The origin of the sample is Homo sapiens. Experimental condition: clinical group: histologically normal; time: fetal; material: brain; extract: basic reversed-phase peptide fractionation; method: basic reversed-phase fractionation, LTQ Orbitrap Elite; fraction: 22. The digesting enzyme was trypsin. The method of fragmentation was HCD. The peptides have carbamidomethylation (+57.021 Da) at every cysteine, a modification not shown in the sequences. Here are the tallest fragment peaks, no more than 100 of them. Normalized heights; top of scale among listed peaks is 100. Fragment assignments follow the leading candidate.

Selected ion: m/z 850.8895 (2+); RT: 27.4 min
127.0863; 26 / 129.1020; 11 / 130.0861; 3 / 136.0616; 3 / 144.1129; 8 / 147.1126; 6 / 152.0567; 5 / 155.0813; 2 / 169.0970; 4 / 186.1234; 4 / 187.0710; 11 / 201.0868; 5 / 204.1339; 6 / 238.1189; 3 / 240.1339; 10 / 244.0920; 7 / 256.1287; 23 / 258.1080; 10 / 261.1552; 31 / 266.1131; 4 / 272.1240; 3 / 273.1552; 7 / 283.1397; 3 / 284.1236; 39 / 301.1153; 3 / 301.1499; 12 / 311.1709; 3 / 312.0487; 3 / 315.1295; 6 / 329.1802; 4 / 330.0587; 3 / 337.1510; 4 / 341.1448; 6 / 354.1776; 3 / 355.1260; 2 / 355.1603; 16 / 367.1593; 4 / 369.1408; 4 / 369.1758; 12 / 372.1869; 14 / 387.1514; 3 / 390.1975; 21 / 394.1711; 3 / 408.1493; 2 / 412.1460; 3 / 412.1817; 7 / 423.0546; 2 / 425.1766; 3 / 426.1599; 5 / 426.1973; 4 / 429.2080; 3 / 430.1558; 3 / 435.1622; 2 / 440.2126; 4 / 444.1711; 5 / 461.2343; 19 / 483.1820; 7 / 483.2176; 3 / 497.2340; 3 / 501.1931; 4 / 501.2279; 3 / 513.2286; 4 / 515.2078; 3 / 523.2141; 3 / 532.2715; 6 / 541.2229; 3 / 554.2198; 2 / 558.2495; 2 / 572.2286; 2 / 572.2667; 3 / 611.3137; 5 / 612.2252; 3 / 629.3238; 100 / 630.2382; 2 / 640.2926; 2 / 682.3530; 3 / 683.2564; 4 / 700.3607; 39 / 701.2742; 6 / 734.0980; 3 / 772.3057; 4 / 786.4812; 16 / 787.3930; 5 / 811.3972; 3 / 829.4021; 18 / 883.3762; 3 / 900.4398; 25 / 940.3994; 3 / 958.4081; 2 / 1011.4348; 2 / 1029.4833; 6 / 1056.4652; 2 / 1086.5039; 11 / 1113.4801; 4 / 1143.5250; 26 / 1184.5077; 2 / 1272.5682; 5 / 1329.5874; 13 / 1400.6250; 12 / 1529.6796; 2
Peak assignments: 147.11 -> y1, 204.13 -> y2, 261.16 -> y3, 390.20 -> y4, 461.23 -> y5, 532.27 -> y6, 629.32 -> y7, 700.36 -> y8, 829.40 -> y9, 900.44 -> y10, 1029.48 -> y11, 1086.50 -> y12, 1143.53 -> y13, 572.27 -> y13^2, 1272.57 -> y14, 1329.59 -> y15, 1400.63 -> y16, 1529.68 -> y17, 301.15 -> b2, 372.19 -> b3, 429.21 -> b4, 558.25 -> b5, 129.10 -> y1-H2O, 130.09 -> y1-NH3, 186.12 -> y2-H2O, 611.31 -> y7-H2O, 682.35 -> y8-H2O, 811.40 -> y9-H2O, 283.14 -> b2-H2O, 284.12 -> b2-NH3, 354.18 -> b3-H2O, 355.16 -> b3-NH3, 412.18 -> b4-NH3, 541.22 -> b5-NH3, 144.11 -> a1, 273.16 -> a2, 169.10 -> internal AP, 187.07 -> internal GE, 201.09 -> internal EA, 240.13 -> internal APA, 244.09 -> internal GEG, 258.11 -> internal EAG, 272.12 -> internal AEA, 301.12 -> internal GEGG, 311.17 -> internal APAA, 315.13 -> internal AGEG, 369.18 -> internal AEAP, 387.15 -> internal EAGE, 426.20 -> internal PAAEG, 483.22 -> internal PAAEGG
Peptide matches:
#1 (carb)-KEAGEGGEAEAPAAEGGK (0.99)
Modified residues: carbamylation on the N-terminus | Molecular formula: C68H109N21O30 | Share of listed intensity explained: 72% | Protein match: Myristoylated alanine-rich C-kinase substrate (MARCKS, P29966) | Taxon: Homo sapiens | Stretches of unproven order: none